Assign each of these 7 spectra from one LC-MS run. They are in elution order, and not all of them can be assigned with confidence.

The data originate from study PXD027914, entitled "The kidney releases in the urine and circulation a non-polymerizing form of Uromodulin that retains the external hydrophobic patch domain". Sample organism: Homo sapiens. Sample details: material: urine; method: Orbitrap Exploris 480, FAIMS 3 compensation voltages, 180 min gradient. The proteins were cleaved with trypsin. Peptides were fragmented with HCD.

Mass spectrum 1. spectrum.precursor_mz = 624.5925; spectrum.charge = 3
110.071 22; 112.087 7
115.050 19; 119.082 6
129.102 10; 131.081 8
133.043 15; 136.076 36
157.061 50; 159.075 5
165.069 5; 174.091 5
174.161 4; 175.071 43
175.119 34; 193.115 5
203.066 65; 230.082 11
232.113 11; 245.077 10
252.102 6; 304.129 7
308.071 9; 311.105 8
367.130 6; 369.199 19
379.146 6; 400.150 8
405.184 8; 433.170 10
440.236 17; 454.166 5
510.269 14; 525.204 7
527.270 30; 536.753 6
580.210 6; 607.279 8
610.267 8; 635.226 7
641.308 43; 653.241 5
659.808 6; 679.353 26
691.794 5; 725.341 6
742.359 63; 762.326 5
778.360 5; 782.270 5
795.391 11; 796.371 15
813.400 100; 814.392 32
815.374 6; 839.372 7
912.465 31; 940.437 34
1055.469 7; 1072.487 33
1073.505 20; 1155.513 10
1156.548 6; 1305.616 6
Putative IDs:
#1 SDEGTYM[+15.9949]C[+57.0215]VATNSAGHR [99%]
Fragment assignments: immonium H (110.071), immonium R-NH3 (112.087), internal GT-CO (131.081), immonium C(cam) (133.043), immonium Y (136.076), internal GT (159.075), a_2 (175.071), y_1 (175.119), b_2 (203.066), internal DE (245.077), internal M[+15.9949]C[+57.0215] (308.071), internal YM[+15.9949] (311.105), y_3 (369.199), y_4 (440.236), y_5 (527.270), y_10^2 (536.753), y_11^2 (610.267), b_6-H2O (635.226), y_6 (641.308), b_6 (653.241), y_12^2 (691.794), y_7-NH3 (725.341), y_7 (742.359), y_14-NH3^2 (762.326), b_7-H2O (782.270), y_8-H2O (795.391), y_8-NH3 (796.371), y_8 (813.400), y_9 (912.465), y_10-NH3 (1055.469), y_10 (1072.487)

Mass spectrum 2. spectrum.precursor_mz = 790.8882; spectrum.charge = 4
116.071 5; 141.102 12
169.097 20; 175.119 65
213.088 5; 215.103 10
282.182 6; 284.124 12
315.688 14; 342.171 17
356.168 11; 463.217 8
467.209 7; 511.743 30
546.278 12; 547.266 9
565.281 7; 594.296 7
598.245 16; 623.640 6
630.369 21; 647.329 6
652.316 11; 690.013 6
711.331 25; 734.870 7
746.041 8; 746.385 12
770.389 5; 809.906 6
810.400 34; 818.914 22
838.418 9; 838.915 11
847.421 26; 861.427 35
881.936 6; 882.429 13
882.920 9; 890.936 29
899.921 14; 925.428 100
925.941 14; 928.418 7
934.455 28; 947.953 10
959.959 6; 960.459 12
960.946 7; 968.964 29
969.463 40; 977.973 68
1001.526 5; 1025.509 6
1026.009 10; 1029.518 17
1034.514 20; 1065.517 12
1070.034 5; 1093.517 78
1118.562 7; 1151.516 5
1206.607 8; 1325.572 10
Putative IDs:
#1 RYM[+15.9949]MIVDPAISSSGPAGSYRPYDEGLRR [85%]
#2 RYMM[+15.9949]IVDPAISSSGPAGSYRPYDEGLRR [15%]
Localization is not certain.
Fragment assignments for the leading candidate: internal PA-CO (141.102), internal PA (169.097), y_1 (175.119), internal DP (213.088), internal VD (215.103), internal PAI (282.182), internal DPA (284.124), y_5^2 (315.688), b_5^2 (356.168), b_7^2 (463.217), b_3 (467.209), b_8^2 (511.743), y_14^3 (546.278), b_9^2 (547.266), y_15^3 (565.281), y_16^3 (594.296), b_4 (598.245), y_5 (630.369), b_11^2 (647.329), y_18^3 (652.316), y_19^3 (690.013), b_5 (711.331), y_12^2 (734.870), y_21^3 (746.041), y_13^2 (770.389), y_14-H2O^2 (809.906), b_6 (810.400), y_14^2 (818.914), y_15-H2O^2 (838.418), y_15-NH3^2 (838.915), y_15^2 (847.421), b_7-CH4SO (861.427), y_16-H2O^2 (881.936), y_16-NH3^2 (882.429), y_16^2 (890.936), b_7 (925.428), y_17-NH3^2 (925.941), y_17^2 (934.455), y_18-H2O^2 (968.964), y_18-NH3^2 (969.463), y_18^2 (977.973), y_19-H2O^2 (1025.509), y_19-NH3^2 (1026.009), b_9-CH4SO (1029.518), y_19^2 (1034.514), a_9 (1065.517), y_20^2 (1070.034), b_9 (1093.517), y_21^2 (1118.562), b_10 (1206.607)

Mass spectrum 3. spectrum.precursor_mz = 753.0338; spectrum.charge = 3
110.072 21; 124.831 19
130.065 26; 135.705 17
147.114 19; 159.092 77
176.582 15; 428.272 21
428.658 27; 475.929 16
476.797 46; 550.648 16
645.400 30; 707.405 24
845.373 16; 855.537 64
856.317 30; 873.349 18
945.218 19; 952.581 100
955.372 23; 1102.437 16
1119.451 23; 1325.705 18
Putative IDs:
#1 QDFC[+57.0215]HGQVM[+15.9949]WPPLSALQVK [90%]
Fragment assignments: immonium H (110.072), y_1 (147.114), immonium W (159.092), y_8^2 (428.272), b_7-NH3^2 (428.658), y_9^2 (476.797), y_6 (645.400), y_8 (855.537), b_7-NH3 (856.317), b_7 (873.349), y_9 (952.581), b_8-NH3 (955.372), b_9 (1119.451)

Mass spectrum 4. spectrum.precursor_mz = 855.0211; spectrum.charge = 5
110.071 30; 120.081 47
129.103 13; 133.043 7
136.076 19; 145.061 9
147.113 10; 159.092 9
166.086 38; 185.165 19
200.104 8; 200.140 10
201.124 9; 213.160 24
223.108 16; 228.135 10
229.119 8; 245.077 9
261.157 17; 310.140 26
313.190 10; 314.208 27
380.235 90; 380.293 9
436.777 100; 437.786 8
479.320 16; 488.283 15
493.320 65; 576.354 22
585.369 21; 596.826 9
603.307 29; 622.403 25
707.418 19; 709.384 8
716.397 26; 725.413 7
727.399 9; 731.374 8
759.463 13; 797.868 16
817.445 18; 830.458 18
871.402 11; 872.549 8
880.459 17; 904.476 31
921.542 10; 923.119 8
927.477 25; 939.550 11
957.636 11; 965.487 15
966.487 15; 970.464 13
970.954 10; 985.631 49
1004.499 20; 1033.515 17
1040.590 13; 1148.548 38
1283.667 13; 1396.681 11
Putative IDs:
#1 RGVPVLHLIPSPFPEVWHTMDDNEENLDESTIDNLNK [90%]
Fragment assignments: immonium H (110.071), immonium F (120.081), y_1-H2O (129.103), y_1 (147.113), immonium W (159.092), internal VL-CO (185.165), internal NL-CO (200.140), internal EV-CO (201.124), internal VL (213.160), internal NL (228.135), internal EV (229.119), internal DE (245.077), y_2 (261.157), b_7^2 (380.235), b_8^2 (436.777), y_4 (488.283), b_9^2 (493.320), b_11-H2O^2 (576.354), b_11^2 (585.369), y_5 (603.307), b_6 (622.403), b_13^2 (707.418), y_6 (716.397), b_7 (759.463), y_7 (817.445), b_8 (872.549), y_8 (904.476), b_24^3 (923.119), a_9 (957.636), b_9 (985.631), y_9 (1033.515), y_10 (1148.548)

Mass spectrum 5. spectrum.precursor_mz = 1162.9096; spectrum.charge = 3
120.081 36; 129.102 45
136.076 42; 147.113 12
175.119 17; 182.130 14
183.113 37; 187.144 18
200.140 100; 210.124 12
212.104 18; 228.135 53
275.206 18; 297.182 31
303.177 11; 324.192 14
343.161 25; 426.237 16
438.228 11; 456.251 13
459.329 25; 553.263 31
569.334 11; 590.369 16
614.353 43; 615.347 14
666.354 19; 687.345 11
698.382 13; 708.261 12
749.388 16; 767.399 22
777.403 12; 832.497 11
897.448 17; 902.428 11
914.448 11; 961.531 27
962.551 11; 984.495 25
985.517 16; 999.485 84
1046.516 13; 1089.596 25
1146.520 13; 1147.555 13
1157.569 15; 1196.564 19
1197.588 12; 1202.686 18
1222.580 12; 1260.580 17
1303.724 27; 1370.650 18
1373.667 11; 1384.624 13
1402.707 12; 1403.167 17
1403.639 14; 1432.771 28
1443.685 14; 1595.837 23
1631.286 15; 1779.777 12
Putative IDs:
#1 QVLDNLTMEKSDLEM[+15.9949]QYETLQEELMALKK [75%]
#2 QVLDNLTM[+15.9949]EKSDLEMQYETLQEELMALKK [15%]
Localization is not certain.
Fragment assignments for the leading candidate: y_1-H2O (129.102), immonium Y (136.076), y_1 (147.113), a_2 (200.140), b_2-H2O (210.124), b_2 (228.135), y_2 (275.206), b_3-NH3 (324.192), internal LDN (343.161), y_4 (459.329), b_5-NH3 (553.263), y_5 (590.369), b_7-NH3 (767.399), y_7 (832.497), b_8-H2O (897.448), y_8 (961.531), y_9 (1089.596), y_10 (1202.686), y_11 (1303.724), y_12 (1432.771), y_13 (1595.837)

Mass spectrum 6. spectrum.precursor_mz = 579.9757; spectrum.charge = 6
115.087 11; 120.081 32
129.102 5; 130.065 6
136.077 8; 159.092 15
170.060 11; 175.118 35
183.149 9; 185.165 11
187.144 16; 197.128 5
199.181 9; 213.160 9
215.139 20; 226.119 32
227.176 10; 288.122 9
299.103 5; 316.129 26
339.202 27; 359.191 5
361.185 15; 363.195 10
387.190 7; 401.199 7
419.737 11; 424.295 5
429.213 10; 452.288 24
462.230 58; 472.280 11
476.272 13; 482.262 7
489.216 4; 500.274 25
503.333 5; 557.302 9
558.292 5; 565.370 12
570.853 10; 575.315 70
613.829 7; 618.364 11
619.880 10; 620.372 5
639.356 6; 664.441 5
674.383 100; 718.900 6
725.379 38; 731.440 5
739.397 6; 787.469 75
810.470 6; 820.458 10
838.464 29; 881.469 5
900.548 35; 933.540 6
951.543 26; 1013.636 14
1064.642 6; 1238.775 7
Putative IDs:
#1 WELLQQM[+15.9949]NVGTRPINLEPIFQGYIDSLKR [90%]
Fragment assignments: immonium F (120.081), immonium Y (136.077), immonium W (159.092), y_1 (175.118), b_2 (316.129), b_3 (429.213), y_8^2 (476.272), y_4 (503.333), y_10^2 (613.829), y_5 (618.364), y_12^2 (718.900), y_6 (731.440)
Probable second peptide in the scan: ITEGVPQLLIVLTADR (3+), giving b_2 (215.139), y_3 (361.185), y_4 (462.230), b_5 (500.274), y_5 (575.315), y_6 (674.383), b_7 (725.379), y_7 (787.469), b_8 (838.464), y_8 (900.548), y_9 (1013.636), b_10 (1064.642)

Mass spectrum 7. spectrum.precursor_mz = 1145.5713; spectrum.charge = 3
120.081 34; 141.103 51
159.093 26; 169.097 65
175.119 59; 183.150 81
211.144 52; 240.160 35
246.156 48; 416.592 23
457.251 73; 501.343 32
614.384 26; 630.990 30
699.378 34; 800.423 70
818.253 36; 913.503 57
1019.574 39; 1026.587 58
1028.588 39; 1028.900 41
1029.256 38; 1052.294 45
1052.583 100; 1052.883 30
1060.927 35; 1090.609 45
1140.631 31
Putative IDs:
#1 [-17.0265]-QMDC[+57.0215]NWELHKEVGTTPIVTWLLTEIPAGGR [60%]
Fragment assignments: immonium W (159.093), y_1 (175.119), y_5 (457.251), y_7 (699.378), y_8 (800.423), b_6 (818.253), y_9 (913.503), y_10 (1026.587)